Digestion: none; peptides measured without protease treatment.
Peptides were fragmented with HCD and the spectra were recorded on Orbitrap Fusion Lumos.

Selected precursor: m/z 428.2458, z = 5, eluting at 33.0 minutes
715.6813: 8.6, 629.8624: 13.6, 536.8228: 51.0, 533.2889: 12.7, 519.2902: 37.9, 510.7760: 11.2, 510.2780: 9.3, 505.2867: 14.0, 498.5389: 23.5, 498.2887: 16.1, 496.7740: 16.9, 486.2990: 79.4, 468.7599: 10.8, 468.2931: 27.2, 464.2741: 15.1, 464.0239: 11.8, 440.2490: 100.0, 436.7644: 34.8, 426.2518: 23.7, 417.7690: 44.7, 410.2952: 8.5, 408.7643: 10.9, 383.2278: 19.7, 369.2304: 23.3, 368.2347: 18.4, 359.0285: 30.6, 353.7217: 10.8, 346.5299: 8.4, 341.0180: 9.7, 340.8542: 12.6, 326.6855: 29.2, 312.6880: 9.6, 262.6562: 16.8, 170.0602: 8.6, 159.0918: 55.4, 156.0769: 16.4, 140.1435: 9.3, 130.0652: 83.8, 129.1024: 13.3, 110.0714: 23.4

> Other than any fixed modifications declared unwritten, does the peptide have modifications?
The answer is no.

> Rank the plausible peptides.
RNPRQINWTVLYRRKH (0.99)

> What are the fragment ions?
b7²⁺ at 440.25, y7²⁺ at 486.30, imm. W at 159.09, y8²⁺ at 536.82, y6²⁺ at 436.76, b5²⁺ at 326.69, imm. H at 110.07, b6²⁺ at 383.23, b4²⁺ at 262.66, y1 at 156.08, y9²⁺ at 629.86, b8²⁺ at 533.29

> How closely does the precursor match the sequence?
We calculate m/z 428.2459, so the error is -0.2 ppm.

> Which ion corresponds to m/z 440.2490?
Ion b7²⁺ is the peak at m/z 440.2490: the first 7 residues (RNPRQIN), charge 2+.

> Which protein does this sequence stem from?
Large ribosomal subunit protein eL24 (RPL24, P83731), residues 44 to 59.

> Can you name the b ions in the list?
b4, b5, b6, b7 and b8.